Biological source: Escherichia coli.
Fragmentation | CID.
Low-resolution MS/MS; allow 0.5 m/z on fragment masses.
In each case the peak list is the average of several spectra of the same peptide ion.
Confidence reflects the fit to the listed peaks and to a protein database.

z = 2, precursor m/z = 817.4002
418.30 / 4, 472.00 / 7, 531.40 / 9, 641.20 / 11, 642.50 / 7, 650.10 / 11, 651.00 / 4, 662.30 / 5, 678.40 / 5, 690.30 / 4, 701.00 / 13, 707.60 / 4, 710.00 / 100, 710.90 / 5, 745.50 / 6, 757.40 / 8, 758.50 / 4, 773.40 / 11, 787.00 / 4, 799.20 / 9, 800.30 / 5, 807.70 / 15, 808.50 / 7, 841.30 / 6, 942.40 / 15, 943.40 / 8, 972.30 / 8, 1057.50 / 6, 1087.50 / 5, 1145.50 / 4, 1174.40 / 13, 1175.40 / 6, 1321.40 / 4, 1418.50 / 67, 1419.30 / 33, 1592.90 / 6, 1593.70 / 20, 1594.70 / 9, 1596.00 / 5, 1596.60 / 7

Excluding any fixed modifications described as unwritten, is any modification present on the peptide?
None to report.

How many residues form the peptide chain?
Peptide length = 14 residues.

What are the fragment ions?
418.30 y4, 678.40 y6 +FL, 841.30 y7 +Y, 972.30 y8 +M, 1087.50 y9 +D, 1174.40 y10 +S, 1321.40 y11 +F, 1418.50 y12 +P, 710.00 y12 2+, 662.30 b6, 701.00 y12-H2O 2+, 1175.40 y10 isotope, 1419.30 y12 isotope

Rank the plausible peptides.
SKPFSDMYFLAAEK
ID confidence: confident, 99%

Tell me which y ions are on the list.
y4, y6, y7, y8, y9, y10, y11 and y12.

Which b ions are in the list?
b6.

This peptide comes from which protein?
5-amino-6-(5-phospho-D-ribitylamino)uracil phosphatase YigB (yigB, P0ADP0), residues 162 to 175.